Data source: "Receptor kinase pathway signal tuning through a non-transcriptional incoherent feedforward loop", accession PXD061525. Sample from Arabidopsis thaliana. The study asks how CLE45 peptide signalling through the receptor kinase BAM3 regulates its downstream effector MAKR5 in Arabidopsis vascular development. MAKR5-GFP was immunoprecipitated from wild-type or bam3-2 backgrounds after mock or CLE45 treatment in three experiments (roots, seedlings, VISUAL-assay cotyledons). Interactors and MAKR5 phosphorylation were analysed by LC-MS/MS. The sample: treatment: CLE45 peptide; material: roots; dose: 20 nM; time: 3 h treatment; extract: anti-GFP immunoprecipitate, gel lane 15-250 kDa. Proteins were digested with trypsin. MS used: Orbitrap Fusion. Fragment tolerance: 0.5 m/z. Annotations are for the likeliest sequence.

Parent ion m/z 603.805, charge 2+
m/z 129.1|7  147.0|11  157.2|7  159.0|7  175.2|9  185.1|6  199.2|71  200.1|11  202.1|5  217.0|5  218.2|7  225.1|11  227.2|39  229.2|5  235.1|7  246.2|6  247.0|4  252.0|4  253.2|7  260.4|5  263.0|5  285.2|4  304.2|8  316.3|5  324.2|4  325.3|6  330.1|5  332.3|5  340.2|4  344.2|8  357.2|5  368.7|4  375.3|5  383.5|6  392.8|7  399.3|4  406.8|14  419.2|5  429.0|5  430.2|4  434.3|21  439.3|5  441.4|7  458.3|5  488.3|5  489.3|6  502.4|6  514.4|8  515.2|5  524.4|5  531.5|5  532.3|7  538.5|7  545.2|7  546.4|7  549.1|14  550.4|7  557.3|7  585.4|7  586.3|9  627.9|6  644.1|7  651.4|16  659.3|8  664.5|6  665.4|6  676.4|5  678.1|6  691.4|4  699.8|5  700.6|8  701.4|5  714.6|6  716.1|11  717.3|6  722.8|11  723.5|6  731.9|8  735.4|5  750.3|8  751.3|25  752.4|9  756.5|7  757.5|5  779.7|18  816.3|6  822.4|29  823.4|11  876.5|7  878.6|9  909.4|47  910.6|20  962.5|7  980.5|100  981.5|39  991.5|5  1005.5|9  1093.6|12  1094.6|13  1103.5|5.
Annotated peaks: y1 +K = 147.0; y2 +V = 246.2; y4 +GM = 434.3; y5 +D = 549.1; y7 +SD = 751.3; y8 +A = 822.4; y9 +S = 909.4; y10 +A = 980.5; y11 +L = 1093.6; b2 +LL = 227.2; y1-H2O = 129.1; y2-NH3 = 229.2; y5-NH3 = 532.3; y10-H2O = 962.5; a2 = 199.2; a4 = 357.2; y7 13C = 752.4; y8 13C = 823.4; y9 13C = 910.6; y10 13C = 981.5
Interpretation: LLASASDDGMVK, probability 0.99
Modifications: none
Molecular formula: C50H87N13O19S
Matched intensity: 48%
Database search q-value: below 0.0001
Neutral mass: 1205.595 Da